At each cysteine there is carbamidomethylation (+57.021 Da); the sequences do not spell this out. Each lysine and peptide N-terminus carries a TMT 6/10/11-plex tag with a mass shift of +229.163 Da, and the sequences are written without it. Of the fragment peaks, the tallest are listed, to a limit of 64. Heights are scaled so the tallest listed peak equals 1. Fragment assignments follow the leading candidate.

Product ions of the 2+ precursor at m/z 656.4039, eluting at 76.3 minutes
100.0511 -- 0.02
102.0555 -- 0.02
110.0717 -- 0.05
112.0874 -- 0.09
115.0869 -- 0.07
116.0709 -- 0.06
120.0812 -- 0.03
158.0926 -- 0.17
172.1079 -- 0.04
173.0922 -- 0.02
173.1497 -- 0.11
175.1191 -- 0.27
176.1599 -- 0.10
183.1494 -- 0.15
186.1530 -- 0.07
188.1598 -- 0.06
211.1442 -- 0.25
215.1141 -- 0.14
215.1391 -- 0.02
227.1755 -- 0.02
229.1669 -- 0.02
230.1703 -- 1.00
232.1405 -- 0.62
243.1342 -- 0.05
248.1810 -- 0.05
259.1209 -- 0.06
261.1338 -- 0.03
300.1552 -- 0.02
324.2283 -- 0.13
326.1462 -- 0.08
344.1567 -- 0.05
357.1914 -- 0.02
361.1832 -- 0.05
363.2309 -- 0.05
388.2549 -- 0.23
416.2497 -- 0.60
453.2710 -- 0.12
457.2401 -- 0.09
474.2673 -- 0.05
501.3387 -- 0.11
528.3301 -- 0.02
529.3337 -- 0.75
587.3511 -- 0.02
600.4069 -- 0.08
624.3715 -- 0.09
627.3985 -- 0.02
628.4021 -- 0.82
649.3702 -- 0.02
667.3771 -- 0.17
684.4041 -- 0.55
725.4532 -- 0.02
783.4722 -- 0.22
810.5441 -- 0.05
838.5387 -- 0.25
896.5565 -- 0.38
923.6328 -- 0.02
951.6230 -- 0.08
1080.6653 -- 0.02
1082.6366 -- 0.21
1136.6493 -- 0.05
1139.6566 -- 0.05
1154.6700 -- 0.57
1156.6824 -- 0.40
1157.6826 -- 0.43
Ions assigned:
- y1, 175.1191
- y2, 232.1405
- y3, 361.1832
- y4, 474.2673
- y5, 587.3511
- y6, 684.4041
- y7, 783.4722
- y8, 896.5565
- b1, 416.2497
- b2, 529.3337
- b3, 628.4021
- b4, 725.4532
- b5, 838.5387
- b6, 951.6230
- b7, 1080.6653
- y1-NH3, 158.0926
- y2-NH3, 215.1141
- y3-NH3, 344.1567
- y4-NH3, 457.2401
- y6-NH3, 667.3771
- a1, 388.2549
- a2, 501.3387
- a3, 600.4069
- a5, 810.5441
- a6, 923.6328
- internal-PL-CO, 183.1494
- internal-PL, 211.1442
- internal-LE-CO, 215.1391
- internal-LL, 227.1755
- internal-LE, 243.1342
- internal-LEG, 300.1552
- internal-PLL, 324.2283
- internal-PLLE, 453.2710
- Imm-E, 102.0555
- Imm-R-NH3, 112.0874
- whole tag, 230.1703
Putative IDs:
1) WLVPLLEGR, probability 99%
PTMs: only the fixed ones | Intensity explained: 73% | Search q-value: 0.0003

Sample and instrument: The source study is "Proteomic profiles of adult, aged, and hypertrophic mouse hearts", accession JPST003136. Source organism: Mus musculus. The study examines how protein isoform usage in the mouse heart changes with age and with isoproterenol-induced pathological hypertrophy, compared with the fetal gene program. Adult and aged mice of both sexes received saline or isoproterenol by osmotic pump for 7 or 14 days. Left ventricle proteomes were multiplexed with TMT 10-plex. Left ventricles homogenized and sonicated, trypsin digested, TMT 10-plex labelled, high-pH reversed-phase fractionated; nanoLC on Easy-nLC, 120 min gradient, Q-Exactive HF DDA top 15. Sample details: strain: C57BL/6J; material: heart left ventricle. The digest was prepared with trypsin. The method of fragmentation was HCD.